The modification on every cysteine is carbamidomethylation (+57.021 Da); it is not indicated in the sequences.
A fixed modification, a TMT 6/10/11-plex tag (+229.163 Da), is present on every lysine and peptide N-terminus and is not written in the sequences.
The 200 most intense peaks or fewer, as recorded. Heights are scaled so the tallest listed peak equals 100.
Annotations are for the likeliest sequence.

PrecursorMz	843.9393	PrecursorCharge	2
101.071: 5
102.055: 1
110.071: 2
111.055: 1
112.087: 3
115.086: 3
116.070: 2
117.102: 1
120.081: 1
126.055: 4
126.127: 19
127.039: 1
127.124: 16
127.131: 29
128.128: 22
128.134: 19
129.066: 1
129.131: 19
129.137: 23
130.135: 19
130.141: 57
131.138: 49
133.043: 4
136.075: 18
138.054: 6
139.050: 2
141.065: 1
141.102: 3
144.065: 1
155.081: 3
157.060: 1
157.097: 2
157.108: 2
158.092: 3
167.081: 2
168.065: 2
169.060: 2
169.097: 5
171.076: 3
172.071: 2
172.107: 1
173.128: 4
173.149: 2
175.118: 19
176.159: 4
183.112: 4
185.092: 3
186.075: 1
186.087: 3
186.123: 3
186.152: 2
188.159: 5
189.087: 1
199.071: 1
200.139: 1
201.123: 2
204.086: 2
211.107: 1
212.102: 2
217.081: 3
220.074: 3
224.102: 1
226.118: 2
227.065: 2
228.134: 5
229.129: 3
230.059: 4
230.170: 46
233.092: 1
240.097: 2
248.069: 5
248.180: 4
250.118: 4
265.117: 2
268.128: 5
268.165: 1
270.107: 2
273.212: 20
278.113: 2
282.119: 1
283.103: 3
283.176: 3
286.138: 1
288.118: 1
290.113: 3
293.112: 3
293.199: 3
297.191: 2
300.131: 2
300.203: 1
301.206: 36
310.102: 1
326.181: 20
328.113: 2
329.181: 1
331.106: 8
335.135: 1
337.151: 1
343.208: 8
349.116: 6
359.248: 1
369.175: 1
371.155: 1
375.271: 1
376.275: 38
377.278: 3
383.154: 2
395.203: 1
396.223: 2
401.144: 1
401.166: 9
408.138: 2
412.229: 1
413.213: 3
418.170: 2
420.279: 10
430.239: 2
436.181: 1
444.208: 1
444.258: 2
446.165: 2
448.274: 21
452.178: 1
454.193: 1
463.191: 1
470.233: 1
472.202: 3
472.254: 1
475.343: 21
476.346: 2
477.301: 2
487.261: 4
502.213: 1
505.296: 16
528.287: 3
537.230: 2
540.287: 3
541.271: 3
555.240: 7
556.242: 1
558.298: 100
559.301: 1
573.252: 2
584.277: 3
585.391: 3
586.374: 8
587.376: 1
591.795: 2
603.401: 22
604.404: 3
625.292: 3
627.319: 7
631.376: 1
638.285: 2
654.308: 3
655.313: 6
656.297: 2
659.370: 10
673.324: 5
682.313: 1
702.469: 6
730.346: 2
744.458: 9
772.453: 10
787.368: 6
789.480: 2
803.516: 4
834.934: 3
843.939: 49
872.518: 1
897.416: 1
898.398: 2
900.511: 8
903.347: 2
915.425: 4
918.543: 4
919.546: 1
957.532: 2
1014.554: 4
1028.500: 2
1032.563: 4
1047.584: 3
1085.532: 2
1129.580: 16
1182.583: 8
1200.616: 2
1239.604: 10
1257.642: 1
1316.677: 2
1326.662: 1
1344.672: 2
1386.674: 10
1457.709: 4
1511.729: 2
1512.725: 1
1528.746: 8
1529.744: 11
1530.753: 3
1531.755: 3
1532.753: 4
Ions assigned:
558.298	y6
130.141	reporter
131.138	reporter
843.939	precursor++
230.170	tag ion
301.206	b1
127.131	reporter
129.137	reporter
128.128	reporter
448.274	b2
326.181	y3-NH3
273.212	a1
175.118	y1
126.127	reporter
129.131	reporter
130.135	reporter
128.134	reporter
127.124	reporter
1129.580	b10
505.296	b3
1239.604	y14
420.279	a2
659.370	b5
772.453	b6
1386.674	y15
744.458	a6
900.511	b7
1182.583	y13
343.208	y3
787.368	y9
655.313	y7-H2O
101.071	imm. Q
673.324	y7
169.097	internal-PA
1014.554	b9
487.261	y5
915.425	y10
834.934	precursor-H2O++
185.092	internal-SP
540.287	y6-H2O
541.271	y6-NH3
155.081	internal-GP
158.092	y1-NH3
112.087	imm. R-NH3
413.213	y4-NH3
229.129	y2-NH3
141.102	internal-PA-CO
186.087	internal-QG
656.297	y7-NH3
1085.532	y12
591.795	y13++
957.532	b8
1344.672	b13
430.239	y4
898.398	y10-NH3
477.301	a3
167.081	internal-SP-H2O
212.102	internal-GPG
730.346	y8
1200.616	b11
396.223	internal-PGLQ
1028.500	y11
157.097	internal-SP-CO
157.108	y1-H2O
1316.677	a13
872.518	a7
897.416	y10-H2O
1326.662	b13-H2O
1257.642	b12
631.376	a5
412.229	y4-H2O
120.081	imm. F
268.165	internal-PGL
559.301	y6 13C
470.233	y5-NH3
129.066	internal-AG
Plausible peptides: {"AFGPGLQGGN(+0.98)AGSPAR": 0.99}
PTMs: deamidation on N10
Chemical formula: C70[13C]4H116N21[15N]O23
Mass error: -2.8 ppm
Intensity explained: 66%
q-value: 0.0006
Species: Mus musculus
Neutral mass: 1685.864 Da
Residues whose order the peaks leave open: P14-A15

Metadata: The sample is from Mus musculus. Conditions of this sample: material: primary lung fibroblasts; tmt channels: control, hypoosmotic, hyperosmotic, low temperature, high temperature (duplicates) mixed in one run. Proteolytic enzyme: trypsin. Peptides were fragmented with HCD and the spectra were recorded on Q Exactive.